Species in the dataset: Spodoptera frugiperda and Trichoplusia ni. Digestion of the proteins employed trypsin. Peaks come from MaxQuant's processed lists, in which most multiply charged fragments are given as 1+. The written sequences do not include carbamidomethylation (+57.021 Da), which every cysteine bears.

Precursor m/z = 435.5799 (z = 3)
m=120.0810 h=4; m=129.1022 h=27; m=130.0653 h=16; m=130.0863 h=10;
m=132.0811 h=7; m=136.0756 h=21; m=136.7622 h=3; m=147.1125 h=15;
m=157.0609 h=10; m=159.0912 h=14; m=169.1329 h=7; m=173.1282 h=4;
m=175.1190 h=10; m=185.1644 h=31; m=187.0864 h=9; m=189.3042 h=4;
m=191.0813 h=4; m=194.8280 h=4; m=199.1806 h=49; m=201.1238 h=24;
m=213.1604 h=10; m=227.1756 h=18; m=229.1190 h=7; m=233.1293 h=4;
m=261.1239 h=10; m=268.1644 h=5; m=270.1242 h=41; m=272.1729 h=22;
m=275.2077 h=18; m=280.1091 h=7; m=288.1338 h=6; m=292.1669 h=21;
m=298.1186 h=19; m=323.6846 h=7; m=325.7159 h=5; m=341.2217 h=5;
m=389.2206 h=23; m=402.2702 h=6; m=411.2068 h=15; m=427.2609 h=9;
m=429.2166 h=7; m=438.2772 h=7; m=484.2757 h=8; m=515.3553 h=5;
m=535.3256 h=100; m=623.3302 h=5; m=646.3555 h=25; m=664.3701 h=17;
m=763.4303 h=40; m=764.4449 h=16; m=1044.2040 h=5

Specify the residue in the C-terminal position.
Residue: lysine (K).

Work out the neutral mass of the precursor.
In daltons, 1303.718, from (m/z − 1.00728) × 3.

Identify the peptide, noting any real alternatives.
EWLIVEPYKK (confident, 99%)

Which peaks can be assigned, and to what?
y1-H2O 129.1022, y1-NH3 130.0863, imm Y 136.0756, y1 147.1125, imm W 159.0912, internal-IV-CO 185.1644, internal-LI-CO 199.1806, internal-VE-CO 201.1238, internal-IV 213.1604, internal-LI 227.1756, internal-VE 229.1190, internal-PY-CO 233.1293, internal-PY 261.1239, y4 2+ 268.1644, y2 275.2077, a2 288.1338, internal-YK 292.1669, b2-H2O 298.1186, y5-H2O 2+ 323.6846, internal-PYK 389.2206, b3-H2O 411.2068, b3 429.2166, y3 438.2772, y4 535.3256, y5-H2O 646.3555, y5 664.3701, y6 763.4303